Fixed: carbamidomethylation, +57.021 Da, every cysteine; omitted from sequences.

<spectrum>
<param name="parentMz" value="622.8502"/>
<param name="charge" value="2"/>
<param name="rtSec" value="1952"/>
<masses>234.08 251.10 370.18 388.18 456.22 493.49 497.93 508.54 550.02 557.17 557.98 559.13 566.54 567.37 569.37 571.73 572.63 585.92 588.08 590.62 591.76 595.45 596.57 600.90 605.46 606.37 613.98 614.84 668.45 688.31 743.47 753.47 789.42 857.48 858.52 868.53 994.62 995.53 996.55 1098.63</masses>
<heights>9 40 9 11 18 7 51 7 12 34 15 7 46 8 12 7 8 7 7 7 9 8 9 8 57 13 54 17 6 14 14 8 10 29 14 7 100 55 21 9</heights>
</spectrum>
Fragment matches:
994.62	y8
995.53	y8+i
613.98	precursor-H2O(2+)
497.93	y8(2+)
566.54	y9(2+)
251.10	b2
557.17	y5
857.48	y7
557.98	y5+i
688.31	b5
858.52	y7+i
743.47	y6
550.02	b9(2+)
388.18	b3
234.08	b2-NH3
370.18	b3-H2O
1098.63	b9
493.49	b8(2+)
Potential peptides:
  IHHNWPSLLK, probability 99%
Calculated monoisotopic mass: 1243.6826 Da | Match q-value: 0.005 | Protein: DNA topoisomerase 2-beta (TOP2B, Q02880) | Protein positions: 578-587 | Taxon: Homo sapiens | Cleavage: one end was not made by the enzyme | Stretches of unproven order: P6-L8

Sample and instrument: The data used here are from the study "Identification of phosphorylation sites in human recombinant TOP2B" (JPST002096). Organism: Homo sapiens. The study asks how ERK1 and ERK2 regulate TOP2B during immediate early gene transcription. Recombinant deubiquitinated human TOP2B purified from HEK293 cells was phosphorylated in vitro by ERK1 or ERK2 forms, or given kinase storage buffer only, and the TOP2B gel band was analysed to map phosphorylation sites. In vitro kinase assay, SDS-PAGE, TOP2B band excised; in-gel reduction (TCEP), alkylation (iodoacetamide), trypsin digestion; nano C18 LC, 60 min gradient; LTQ-Orbitrap Velos Pro, positive mode, top-10 data-dependent CID; Mascot phosphosite search. Recorded for this sample: strain: HEK293 (protein source); material: recombinant deubiquitinated TOP2B protein, gel band; method: nano C18 LC-MS/MS, LTQ-Orbitrap Velos Pro, CID top-10. The protease used was trypsin. The fragments were produced by CID. MS2 resolution: low (0.5 m/z tolerance).